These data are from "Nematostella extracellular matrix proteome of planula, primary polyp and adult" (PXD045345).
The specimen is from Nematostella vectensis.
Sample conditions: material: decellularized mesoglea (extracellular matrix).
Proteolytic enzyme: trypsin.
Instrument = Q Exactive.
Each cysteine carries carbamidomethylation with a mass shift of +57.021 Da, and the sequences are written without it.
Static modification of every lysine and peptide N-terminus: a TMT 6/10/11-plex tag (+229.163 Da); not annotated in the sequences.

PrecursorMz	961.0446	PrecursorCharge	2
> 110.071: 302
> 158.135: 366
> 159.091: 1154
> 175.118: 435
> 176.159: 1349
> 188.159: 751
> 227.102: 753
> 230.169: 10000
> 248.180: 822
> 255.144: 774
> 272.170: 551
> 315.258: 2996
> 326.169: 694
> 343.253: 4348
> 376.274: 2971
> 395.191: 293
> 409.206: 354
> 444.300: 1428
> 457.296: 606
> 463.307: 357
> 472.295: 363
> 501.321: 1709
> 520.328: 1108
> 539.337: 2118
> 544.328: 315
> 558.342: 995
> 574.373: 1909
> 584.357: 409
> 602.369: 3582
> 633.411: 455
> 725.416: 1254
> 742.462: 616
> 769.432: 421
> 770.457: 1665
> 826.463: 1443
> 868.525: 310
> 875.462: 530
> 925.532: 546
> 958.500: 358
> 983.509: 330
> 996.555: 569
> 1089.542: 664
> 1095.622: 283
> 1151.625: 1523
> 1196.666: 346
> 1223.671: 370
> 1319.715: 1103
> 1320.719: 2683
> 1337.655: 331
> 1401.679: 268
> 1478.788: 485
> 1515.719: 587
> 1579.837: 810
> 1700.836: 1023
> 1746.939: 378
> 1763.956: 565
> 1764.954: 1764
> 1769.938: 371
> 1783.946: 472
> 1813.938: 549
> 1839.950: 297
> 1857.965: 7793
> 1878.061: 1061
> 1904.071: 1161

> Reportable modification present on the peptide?
None.

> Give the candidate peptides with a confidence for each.
ITGTPAPEVTWYK [99%]

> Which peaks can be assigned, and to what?
intact tag at 230.169, b1 at 343.253, b4 at 602.369, a1 at 315.258, y1 at 376.274, y2 at 539.337, a4 at 574.373, b3 at 501.321, b6 at 770.457, y7 at 1151.625, y4 at 826.463, b2 at 444.300, y3 at 725.416, immonium W at 159.091, y9 at 1319.715, internal PEV at 326.169, a6 at 742.462, b8 at 996.555, y5 at 925.532, b4-H2O at 584.357, b10 at 1196.666, internal PAPE at 395.191, b9 at 1095.622

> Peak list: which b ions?
b1, b2, b3, b4, b6, b8, b9 and b10.